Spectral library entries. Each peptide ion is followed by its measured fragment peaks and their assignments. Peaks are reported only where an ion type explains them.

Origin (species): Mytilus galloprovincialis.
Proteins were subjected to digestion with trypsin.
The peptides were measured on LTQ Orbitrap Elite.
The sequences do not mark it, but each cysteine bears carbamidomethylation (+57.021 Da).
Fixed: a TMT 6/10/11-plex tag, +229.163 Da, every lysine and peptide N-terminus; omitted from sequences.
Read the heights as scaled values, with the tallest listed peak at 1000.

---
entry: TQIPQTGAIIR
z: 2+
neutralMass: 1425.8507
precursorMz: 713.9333
productMz: [175.12,230.11,230.17,271.18,288.20,303.22,309.16,327.17,331.22,343.20,431.28,455.22,459.28,544.37,568.31,572.36,630.39,797.47,837.49,838.48,855.50,955.54,968.58,998.58,1026.58,1096.64]
i: [227,50,553,53,38,91,66,63,252,50,155,139,671,211,105,565,52,82,42,142,1000,56,152,76,284,168]
assignment: ["y1","int TGA","cleaved tag","y2-NH3","y2","a1","int PQT-H2O","int PQT","b1","int TGAI","a2","int PQTGA","b2","a3","int PQTGAI","b3","y6","b5","y8-H2O","y8-NH3","y8","b7","y9","a8","b8","y10"]
Estimated confidence: secure

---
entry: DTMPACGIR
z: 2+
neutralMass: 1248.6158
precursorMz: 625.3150
productMz: [133.04,158.09,175.12,230.17,345.20,446.24,549.29,576.29,577.29,673.35,745.38,804.38,905.44,962.42]
i: [226,185,554,1000,392,413,192,173,812,485,430,254,901,416]
assignment: ["C(cam) immonium","y1-NH3","y1","cleaved tag","b1","b2","a3","y5","b3","y6","b5","y7","y8","b7"]
Estimated confidence: secure

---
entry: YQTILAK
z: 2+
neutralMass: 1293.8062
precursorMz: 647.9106
productMz: [136.08,230.17,365.24,376.28,393.23,447.31,493.30,521.29,560.40,594.35,622.34,673.48,707.43,717.41,735.42,774.53,848.51,902.58,919.54]
i: [82,1000,178,330,287,267,41,345,302,117,406,180,123,44,324,127,223,198,162]
assignment: ["Y immonium","cleaved tag","a1","y1","b1","y2","a2","b2","y3","a3","b3","y4","a4","b4-H2O","b4","y5","b5","y6","b6"]
Estimated confidence: secure

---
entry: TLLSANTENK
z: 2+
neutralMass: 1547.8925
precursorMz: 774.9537
productMz: [230.17,303.22,331.22,376.28,416.31,444.30,490.32,557.39,644.42,829.50,834.45,905.48,992.52,1105.60]
i: [1000,84,214,139,124,256,129,130,198,185,210,126,236,150]
assignment: ["cleaved tag","a1","b1","y1","a2","b2","y2","b3","b4","b6","y5","y6","y7","y8"]
Estimated confidence: secure